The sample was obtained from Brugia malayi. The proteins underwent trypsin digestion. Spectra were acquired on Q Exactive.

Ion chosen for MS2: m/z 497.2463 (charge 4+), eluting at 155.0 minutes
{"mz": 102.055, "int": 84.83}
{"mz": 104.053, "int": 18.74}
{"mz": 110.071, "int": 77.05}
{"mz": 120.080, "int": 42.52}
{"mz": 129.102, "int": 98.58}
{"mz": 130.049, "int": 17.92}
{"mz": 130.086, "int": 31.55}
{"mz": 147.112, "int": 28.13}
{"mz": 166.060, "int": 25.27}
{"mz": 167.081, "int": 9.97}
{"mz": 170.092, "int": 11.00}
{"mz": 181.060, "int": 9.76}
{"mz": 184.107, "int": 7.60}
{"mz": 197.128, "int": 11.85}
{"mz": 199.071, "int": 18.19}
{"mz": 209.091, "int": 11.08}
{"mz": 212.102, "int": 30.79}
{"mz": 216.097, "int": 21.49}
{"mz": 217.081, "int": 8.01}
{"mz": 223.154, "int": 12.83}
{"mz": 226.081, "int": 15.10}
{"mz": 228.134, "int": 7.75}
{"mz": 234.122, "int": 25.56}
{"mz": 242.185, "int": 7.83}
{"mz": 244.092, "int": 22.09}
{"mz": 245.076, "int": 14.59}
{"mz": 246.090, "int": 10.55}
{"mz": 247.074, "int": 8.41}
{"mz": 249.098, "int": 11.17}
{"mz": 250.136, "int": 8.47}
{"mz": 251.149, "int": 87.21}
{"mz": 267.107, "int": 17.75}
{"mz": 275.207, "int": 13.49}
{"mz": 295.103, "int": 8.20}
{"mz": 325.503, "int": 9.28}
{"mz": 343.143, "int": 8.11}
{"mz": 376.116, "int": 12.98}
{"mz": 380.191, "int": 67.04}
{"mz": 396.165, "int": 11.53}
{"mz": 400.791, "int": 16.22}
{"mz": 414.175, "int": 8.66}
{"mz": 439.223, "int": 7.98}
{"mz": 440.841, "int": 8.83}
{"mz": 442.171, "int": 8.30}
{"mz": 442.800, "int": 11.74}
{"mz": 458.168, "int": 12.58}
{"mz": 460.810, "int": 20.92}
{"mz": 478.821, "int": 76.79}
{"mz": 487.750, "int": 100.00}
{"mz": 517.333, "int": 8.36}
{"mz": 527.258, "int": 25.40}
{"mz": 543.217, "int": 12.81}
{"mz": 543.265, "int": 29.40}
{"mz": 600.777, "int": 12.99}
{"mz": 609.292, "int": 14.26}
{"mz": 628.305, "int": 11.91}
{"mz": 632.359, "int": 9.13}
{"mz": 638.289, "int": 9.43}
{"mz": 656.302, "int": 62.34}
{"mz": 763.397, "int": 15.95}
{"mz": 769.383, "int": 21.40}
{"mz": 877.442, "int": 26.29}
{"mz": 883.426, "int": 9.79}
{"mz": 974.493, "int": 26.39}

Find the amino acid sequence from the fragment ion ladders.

In neutral form, the 4+ precursor at m/z 497.2463 has a mass of 1984.956 Da.

y series from the C-terminal end, starting value H2O + H+ (19.018):
y1 147.112: +128.094 = K
y2 275.207: +128.095 = K
y4 517.333: +242.126 = a gap consistent with E + L/I, or K + N
y5 632.359: +115.026 = D
y6 763.397: +131.038 = M
y7 877.442: +114.045 = N
y8 974.493: +97.051 = P
MH+ - last y ion: 1011.47 = a gap of unknown composition

Starting from a proton (1.007), the b series reads from the N-terminus:
b2 251.149: +250.142 = a gap consistent with H + L/I
b3 380.191: +129.042 = E
b4 527.258: +147.067 = F
b5 656.302: +129.044 = E
b6 769.383: +113.081 = L/I
b7 883.426: +114.043 = N

b 883.426 plus y 974.493 differs from the neutral mass plus two protons by 129.05 = E

Together the steps give [250.142]EFELNEPNMD[242.126]KK, with each open stretch written as its mass. Read L as L or I.

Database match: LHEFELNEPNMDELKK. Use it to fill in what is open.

The gap of 250.142 is LH, calculated 250.143.
The gap of 242.126 is EL, calculated 242.127.
The peptide's calculated mass is 1984.956 Da.

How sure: firm
Explained peaks:
ion	m/z
imm. E	102.055
imm. M	104.053
imm. H	110.071
imm. F	120.080
y1-H2O	129.102
y1-NH3	130.086
y1	147.112
PN-CO internal	184.107
PN internal	212.102
NE-CO internal	216.097
DE-CO internal	217.081
a2	223.154
NE-H2O internal	226.081
LN internal	228.134
LK internal	242.185
NE internal	244.092
DE internal	245.076
NM internal	246.090
MD internal	247.074
HE-H2O internal	249.098
b2	251.149
HE internal	267.107
y2	275.207
y8+++	325.503
PNM internal	343.143
MDE internal	376.116
b3	380.191
HEF-H2O internal	396.165
HEF internal	414.175
y7++	439.223
PNMD internal	458.168
y8++	487.750
y4	517.333
b4	527.258
HEFE internal	543.217
y9-H2O++	543.265
y10-NH3++	600.777
y10++	609.292
a5	628.305
y5	632.359
b5-H2O	638.289
b5	656.302
y6	763.397
b6	769.383
y7	877.442
b7	883.426
y8	974.493